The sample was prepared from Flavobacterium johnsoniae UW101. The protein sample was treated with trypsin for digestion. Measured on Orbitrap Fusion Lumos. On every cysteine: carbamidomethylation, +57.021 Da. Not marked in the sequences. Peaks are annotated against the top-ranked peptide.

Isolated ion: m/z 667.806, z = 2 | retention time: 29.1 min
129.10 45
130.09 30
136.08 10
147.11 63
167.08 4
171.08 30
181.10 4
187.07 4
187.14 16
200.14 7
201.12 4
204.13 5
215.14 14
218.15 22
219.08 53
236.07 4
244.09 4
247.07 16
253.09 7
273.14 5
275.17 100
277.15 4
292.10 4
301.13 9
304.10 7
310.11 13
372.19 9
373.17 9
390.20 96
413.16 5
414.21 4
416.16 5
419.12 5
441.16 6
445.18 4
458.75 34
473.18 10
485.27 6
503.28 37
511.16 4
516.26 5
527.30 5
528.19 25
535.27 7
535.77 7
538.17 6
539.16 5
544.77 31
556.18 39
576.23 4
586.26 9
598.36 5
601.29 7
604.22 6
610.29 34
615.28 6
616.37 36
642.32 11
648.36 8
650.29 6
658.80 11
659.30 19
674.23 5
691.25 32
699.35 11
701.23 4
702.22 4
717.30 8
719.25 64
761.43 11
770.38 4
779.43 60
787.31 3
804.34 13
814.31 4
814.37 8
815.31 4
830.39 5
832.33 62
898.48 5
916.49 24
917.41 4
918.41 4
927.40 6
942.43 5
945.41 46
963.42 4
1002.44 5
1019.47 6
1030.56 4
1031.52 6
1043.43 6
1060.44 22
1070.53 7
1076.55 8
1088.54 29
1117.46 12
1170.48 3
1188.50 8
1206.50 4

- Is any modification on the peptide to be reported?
  Reportable modification: yes; deamidation on N9.

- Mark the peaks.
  {"y1+ +K": 147.11, "y2+ +A": 218.15, "y3+ +G": 275.17, "y4+ +N[+0.9840]": 390.20, "y5+ +L": 503.28, "y6+ +L": 616.37, "y7+ +Y": 779.43, "y8+ +H": 916.49, "y8++": 458.75, "y9+ +D": 1031.52, "y9++": 516.26, "y10+ +G": 1088.54, "y10++": 544.77, "y11++ +M": 610.29, "b2+ +DM": 247.07, "b3+ +G": 304.10, "b4+ +D": 419.12, "b5+ +H": 556.18, "b6+ +Y": 719.25, "b7+ +L": 832.33, "b8+ +L": 945.41, "b9+ +N[+0.9840]": 1060.44, "b10+ +G": 1117.46, "b11+ +A": 1188.50, "y1-H2O+": 129.10, "y1-NH3+": 130.09, "y2-H2O+": 200.14, "y2-NH3+": 201.12, "y4-H2O+": 372.19, "y4-NH3+": 373.17, "y10-H2O+": 1070.53, "y10-H2O++": 535.77, "y11-H2O++": 601.29, "b5-H2O+": 538.17, "b6-H2O+": 701.23, "b8-H2O+": 927.40, "b11-H2O+": 1170.48, "a2+": 219.08, "a5+": 528.19, "a6+": 691.25, "a7+": 804.34, "p-H2O++": 658.80, "int(N[+0.9840]GA)": 244.09, "int(DH)": 253.09, "int(HY-CO)": 273.14, "int(YL)": 277.15, "int(HY)": 301.13, "int(GDH)": 310.11, "int(HYL)": 414.21, "int(DHY)": 416.16, "int(MGDH)": 441.16, "int(GDHY)": 473.18, "int(HYLL)": 527.30, "imm. Y": 136.08}

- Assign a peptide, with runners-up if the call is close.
  1) DMGDHYLLN[+0.9840]GAK (99%)

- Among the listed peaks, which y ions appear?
  y1, y2, y3, y4, y5, y6, y7, y8, y9, y10 and y11.

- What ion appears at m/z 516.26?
  That peak, m/z 516.26, is y9++: the last 9 residues (DHYLLNGAK), charge 2+.

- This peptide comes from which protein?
  glutaryl-CoA dehydrogenase (ETF) (Fjoh_1290, A5FKE5), residues 156 to 167.

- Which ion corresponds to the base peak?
  Peak m/z 275.17 -> y3+: the last 3 residues (GAK), charge 1+.